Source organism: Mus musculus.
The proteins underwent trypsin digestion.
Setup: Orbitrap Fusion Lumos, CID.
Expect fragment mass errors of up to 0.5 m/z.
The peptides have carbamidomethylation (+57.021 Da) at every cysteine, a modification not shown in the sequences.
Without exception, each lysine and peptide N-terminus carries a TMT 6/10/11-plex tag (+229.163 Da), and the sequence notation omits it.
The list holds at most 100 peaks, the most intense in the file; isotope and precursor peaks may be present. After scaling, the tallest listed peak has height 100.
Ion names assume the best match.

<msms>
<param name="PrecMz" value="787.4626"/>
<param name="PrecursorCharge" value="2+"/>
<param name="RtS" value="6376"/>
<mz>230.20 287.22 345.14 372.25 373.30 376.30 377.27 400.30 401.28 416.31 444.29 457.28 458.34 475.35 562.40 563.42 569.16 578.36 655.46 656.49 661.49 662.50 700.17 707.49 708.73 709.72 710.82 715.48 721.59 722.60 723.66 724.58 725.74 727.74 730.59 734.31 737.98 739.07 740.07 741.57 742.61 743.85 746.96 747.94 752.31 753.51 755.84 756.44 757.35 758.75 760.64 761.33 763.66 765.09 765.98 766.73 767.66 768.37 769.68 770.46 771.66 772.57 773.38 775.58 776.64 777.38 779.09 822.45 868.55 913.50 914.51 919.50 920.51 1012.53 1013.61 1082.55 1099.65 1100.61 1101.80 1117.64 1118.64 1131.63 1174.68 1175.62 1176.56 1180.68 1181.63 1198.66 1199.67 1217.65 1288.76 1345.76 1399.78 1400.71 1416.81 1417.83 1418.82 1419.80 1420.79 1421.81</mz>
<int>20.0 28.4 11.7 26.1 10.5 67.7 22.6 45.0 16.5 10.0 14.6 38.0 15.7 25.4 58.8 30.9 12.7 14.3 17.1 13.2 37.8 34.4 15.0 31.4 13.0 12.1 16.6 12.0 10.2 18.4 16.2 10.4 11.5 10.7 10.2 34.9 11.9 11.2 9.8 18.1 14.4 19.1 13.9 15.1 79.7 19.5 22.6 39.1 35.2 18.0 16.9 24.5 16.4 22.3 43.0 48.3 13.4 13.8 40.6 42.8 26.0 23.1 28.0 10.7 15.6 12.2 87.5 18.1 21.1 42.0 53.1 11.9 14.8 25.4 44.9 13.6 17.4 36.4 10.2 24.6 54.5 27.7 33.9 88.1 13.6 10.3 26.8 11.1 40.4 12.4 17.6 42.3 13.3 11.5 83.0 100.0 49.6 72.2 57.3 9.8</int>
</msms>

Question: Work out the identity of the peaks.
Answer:
376.30  y1
562.40  y3
400.30  b2
913.50  b7
457.28  b3
661.49  y4
1174.68  y9
287.22  b1
372.25  a2
475.35  y2
1012.53  b8
1117.64  y8
377.27  y1 13C
1099.65  b9
655.46  b5
401.28  b2 13C
919.50  y6
1198.66  b10
1180.68  b10-H2O

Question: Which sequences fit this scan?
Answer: GLGPTEEVSVK (prob. 99%)